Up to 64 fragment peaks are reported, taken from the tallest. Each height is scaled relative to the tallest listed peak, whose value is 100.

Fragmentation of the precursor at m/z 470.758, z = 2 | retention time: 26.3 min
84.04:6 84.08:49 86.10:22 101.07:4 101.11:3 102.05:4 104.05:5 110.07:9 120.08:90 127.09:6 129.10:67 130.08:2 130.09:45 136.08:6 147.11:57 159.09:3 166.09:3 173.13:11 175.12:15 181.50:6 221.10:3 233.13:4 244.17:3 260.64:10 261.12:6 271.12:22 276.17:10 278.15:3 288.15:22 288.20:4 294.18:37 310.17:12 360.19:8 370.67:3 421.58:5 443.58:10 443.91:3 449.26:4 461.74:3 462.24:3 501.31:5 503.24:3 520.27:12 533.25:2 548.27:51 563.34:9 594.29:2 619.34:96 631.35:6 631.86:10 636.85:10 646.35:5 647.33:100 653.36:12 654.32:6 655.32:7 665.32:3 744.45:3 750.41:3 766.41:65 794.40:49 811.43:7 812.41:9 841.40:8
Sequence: MRPYVFK [95%]
Modified residues: none
Chemical formula: C45H69N11O9S
Backbone bonds with an ion: 4 of 6
Source protein: Small ribosomal subunit protein uS2 (Q8MPF7)
Organism: Toxoplasma gondii
Fragment assignments:
| m/z | ion |
|---|---|
| 84.08 | immonium K-NH3 |
| 101.11 | immonium K |
| 104.05 | immonium M |
| 120.08 | immonium F |
| 129.10 | y(1)-H2O |
| 130.09 | y(1)-NH3 |
| 136.08 | immonium Y |
| 147.11 | y(1) |
| 233.13 | int PY-CO |
| 261.12 | int PY |
| 271.12 | b(2)-NH3 |
| 276.17 | y(2)-H2O |
| 288.15 | b(2) |
| 294.18 | y(2) |
| 360.19 | int PYV |
| 462.24 | prec-NH3(2+) |
| 520.27 | a(4) |
| 548.27 | b(4) |
| 619.34 | a(5) |
| 647.33 | b(5) |
| 653.36 | y(5) |
| 766.41 | a(6) |
| 794.40 | b(6) |

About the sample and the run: The sample is from Toxoplasma gondii ME49. The study asks how formin 1 (FRM1) in Toxoplasma gondii is positioned at the parasite apex and regulated during the switch from intracellular replication to motility. Proteins bound to beads, likely co-purifying with FRM1, were identified by mass spectrometry; this revealed a complex with a protein methyltransferase. The sample: strain: ME49; extract: in-gel tryptic digest. The proteins were cleaved with trypsin. Which instrument? Orbitrap Eclipse.